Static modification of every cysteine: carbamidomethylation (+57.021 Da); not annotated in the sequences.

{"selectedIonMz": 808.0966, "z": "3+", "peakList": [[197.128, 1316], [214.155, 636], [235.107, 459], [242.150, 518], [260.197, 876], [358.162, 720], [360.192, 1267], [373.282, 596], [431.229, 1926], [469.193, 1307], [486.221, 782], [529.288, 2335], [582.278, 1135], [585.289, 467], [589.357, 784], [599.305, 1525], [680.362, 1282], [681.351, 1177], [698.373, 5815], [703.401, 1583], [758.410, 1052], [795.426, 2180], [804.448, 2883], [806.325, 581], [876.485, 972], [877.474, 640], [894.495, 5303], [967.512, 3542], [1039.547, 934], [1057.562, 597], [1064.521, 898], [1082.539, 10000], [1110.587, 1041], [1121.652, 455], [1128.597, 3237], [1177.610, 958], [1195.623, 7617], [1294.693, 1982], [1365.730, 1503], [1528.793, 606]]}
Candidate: QIEDLVPVYAVLDYTNSEIIK 0.99
Chemical formula: C111H176N24O36
Error: +0.0 ppm
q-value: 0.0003
Protein match: Acetolactate synthase small subunit, mitochondrial (ILV6, P25605)
Residues: 138-158
Residues the ladder does not order: Q1-I2, E3-D4, S17-E18, I20-K21
Fragment ions: 260.197 y2 +IK | 373.282 y3 +I | 589.357 y5 +SE | 703.401 y6 +N | 804.448 y7 +T | 967.512 y8 +Y | 1082.539 y9 +D | 1195.623 y10 +L | 1294.693 y11 +V | 1365.730 y12 +A | 1528.793 y13 +Y | 242.150 b2 +QI | 486.221 b4 +ED | 599.305 b5 +L | 698.373 b6 +V | 795.426 b7 +P | 894.495 b8 +V | 1057.562 b9 +Y | 1128.597 b10 +A | 1064.521 y9-H2O | 1177.610 y10-H2O | 469.193 b4-NH3 | 582.278 b5-NH3 | 680.362 b6-H2O | 681.351 b6-NH3 | 876.485 b8-H2O | 877.474 b8-NH3 | 1039.547 b9-H2O | 1110.587 b10-H2O | 214.155 a2 | 197.128 VP internal | 235.107 YA internal | 358.162 IED internal | 360.192 PVY internal | 431.229 PVYA internal

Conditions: Organism: Saccharomyces cerevisiae. Conditions of this sample: material: affinity pull-down eluate. Cleavage enzyme: trypsin. Instrument: Orbitrap Fusion Lumos. Charge deconvolution was applied to those fragments whose charge was readable.